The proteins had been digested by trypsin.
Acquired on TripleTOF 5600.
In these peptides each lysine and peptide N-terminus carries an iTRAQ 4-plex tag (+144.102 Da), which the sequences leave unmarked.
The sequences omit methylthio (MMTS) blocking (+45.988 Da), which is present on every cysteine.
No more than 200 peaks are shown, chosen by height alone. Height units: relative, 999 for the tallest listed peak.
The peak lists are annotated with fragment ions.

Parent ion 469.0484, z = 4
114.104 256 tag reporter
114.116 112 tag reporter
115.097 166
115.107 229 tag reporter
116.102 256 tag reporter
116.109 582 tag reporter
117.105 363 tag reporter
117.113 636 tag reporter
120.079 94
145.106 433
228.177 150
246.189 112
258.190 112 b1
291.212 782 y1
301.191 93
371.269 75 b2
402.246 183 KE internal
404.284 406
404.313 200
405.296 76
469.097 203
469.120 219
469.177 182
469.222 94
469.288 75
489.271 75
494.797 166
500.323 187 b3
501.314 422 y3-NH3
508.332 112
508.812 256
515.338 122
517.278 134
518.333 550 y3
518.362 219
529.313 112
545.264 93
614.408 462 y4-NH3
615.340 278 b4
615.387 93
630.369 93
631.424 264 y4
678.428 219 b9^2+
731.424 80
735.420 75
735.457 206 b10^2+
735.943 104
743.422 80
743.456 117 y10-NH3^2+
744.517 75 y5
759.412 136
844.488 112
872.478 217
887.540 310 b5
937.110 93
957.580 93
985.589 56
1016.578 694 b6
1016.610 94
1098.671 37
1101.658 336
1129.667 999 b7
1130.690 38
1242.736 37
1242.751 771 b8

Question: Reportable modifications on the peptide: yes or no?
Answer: Negative.

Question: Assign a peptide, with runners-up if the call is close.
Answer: LLEDKEIILNLK
Chance of being right: 0.99
Lower-ranked matches: none close

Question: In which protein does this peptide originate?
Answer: Protein CROWDED NUCLEI 1 (CRWN1, F4HRT5), residues 441 to 452 (shared; other genes: 2).